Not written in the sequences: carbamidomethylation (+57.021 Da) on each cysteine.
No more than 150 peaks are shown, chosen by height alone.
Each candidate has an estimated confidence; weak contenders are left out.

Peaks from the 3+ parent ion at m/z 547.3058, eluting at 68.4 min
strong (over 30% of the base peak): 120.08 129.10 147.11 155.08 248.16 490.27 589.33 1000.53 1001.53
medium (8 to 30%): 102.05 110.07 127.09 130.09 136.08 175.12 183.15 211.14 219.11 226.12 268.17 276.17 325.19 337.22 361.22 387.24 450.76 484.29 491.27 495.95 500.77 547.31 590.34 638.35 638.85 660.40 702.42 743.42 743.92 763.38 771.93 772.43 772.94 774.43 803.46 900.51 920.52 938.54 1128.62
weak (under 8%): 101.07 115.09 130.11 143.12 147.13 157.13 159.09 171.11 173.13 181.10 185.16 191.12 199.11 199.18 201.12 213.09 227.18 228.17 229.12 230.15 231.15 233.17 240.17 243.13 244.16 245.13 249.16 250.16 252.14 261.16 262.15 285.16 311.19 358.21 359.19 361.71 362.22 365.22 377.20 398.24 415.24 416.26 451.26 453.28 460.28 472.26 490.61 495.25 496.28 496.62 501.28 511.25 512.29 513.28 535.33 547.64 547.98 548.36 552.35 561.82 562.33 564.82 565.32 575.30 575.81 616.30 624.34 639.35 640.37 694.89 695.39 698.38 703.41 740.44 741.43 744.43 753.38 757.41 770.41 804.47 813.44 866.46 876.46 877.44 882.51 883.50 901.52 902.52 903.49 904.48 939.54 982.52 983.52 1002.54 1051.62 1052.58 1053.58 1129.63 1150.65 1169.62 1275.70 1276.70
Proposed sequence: PGPLFKPENGLLETK [99%]
Calculated mass: 1638.8981 Da
Precursor error: -1.5 ppm
Cleavages seen: 13 of 14
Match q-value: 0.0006
Protein: Vitamin K-dependent protein S (PROS1, P07225)
Residues whose order the peaks leave open: G10-L11
Peak assignments: 147.11 -> y1; 248.16 -> y2; 377.20 -> y3; 660.40 -> y6; 774.43 -> y7; 903.49 -> y8; 1000.53 -> y9; 500.77 -> y9++; 1128.62 -> y10; 564.82 -> y10++; 1275.70 -> y11; 638.35 -> y11++; 694.89 -> y12++; 743.42 -> y13++; 495.95 -> y13+++; 771.93 -> y14++; 155.08 -> b2; 252.14 -> b3; 365.22 -> b4; 512.29 -> b5; 640.37 -> b6; 575.81 -> b11++; 129.10 -> y1-H2O; 130.09 -> y1-NH3; 230.15 -> y2-H2O; 359.19 -> y3-H2O; 757.41 -> y7-NH3; 982.52 -> y9-H2O; 983.52 -> y9-NH3; 127.09 -> a2; 337.22 -> a4; 484.29 -> a5; 547.31 -> parent+++; 268.17 -> int GPL; 285.16 -> int NGL; 358.21 -> int PLF; 398.24 -> int NGLL; 415.24 -> int GPLF; 511.25 -> int PENGL; 624.34 -> int PENGLL; 102.05 -> Imm-E; 120.08 -> Imm-F; 130.11 -> y1-H2O iso1; 249.16 -> y2 iso1; 496.28 -> y13+++ iso1; 565.32 -> y10++ iso1; 638.85 -> y11++ iso1; 639.35 -> y11++ iso2; 695.39 -> y12++ iso1; 743.92 -> y13++ iso1; 744.43 -> y13++ iso2; 772.43 -> y14++ iso1; 772.94 -> y14++ iso2; 1001.53 -> y9 iso1; 1129.63 -> y10 iso1; 1276.70 -> y11 iso1

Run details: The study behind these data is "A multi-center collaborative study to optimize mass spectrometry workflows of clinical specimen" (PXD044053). Sampled organism(s): Homo sapiens. Enzyme used for proteolysis: trypsin. Precursor fragmentation: HCD.